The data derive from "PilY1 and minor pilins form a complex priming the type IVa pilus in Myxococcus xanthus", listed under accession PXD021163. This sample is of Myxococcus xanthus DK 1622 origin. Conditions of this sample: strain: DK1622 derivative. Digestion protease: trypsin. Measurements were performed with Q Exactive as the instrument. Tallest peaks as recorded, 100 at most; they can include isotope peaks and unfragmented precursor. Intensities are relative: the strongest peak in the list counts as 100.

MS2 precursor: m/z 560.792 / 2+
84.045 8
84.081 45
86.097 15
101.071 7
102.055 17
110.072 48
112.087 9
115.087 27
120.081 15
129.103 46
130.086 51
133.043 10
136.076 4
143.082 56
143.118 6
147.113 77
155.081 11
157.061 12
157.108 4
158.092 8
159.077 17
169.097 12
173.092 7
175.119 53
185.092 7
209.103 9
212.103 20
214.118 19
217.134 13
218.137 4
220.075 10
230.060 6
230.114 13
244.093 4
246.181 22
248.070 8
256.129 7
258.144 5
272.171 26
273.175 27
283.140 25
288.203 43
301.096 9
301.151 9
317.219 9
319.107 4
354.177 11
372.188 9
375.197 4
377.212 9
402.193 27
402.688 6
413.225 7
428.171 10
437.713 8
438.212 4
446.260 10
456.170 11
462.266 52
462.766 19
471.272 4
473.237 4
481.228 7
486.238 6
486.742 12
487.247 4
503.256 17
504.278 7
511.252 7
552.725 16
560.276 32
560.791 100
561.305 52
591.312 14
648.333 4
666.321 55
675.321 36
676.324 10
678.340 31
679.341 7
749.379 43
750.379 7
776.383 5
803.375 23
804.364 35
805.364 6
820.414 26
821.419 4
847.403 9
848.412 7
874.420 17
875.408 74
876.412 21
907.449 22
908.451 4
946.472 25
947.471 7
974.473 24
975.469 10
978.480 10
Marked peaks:
y1 +K: 147.113
y2 +V: 246.181
y3 +A: 317.219
y4 +E: 446.260
b3 +RQQ: 413.225
b5 +FD: 675.321
b6 +E: 804.364
b6++: 402.688
b7 +A: 875.408
b8 +V: 974.473
y1-H2O: 129.103
y1-NH3: 130.086
y8-H2O: 946.472
a7: 847.403
precursor++: 560.791
Imm-E-H2O: 84.045
Imm-K-NH3: 84.081
Imm-Q: 101.071
Imm-E: 102.055
Imm-R-NH3: 112.087
Imm-F: 120.081
b5 isotope: 676.324
b6 isotope: 805.364
a7 isotope: 848.412
b7 isotope: 876.412
y8-H2O isotope: 947.471
b8 isotope: 975.469
Candidate peptides:
1. RQQFDEAVK (99%)
PTMs: none
Chemical formula: C48H77N15O16
Monoisotopic mass: 1119.5673 Da
Backbone bonds with an ion: 5 of 8
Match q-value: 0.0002
From protein: Uncharacterized protein (MXAN_3234, Q1D7E0)
Position in protein: 212-220
Taxon: Myxococcus xanthus
Precursor neutral mass: 1119.569 Da
Order taken from the database: R1-Q3, F4-D5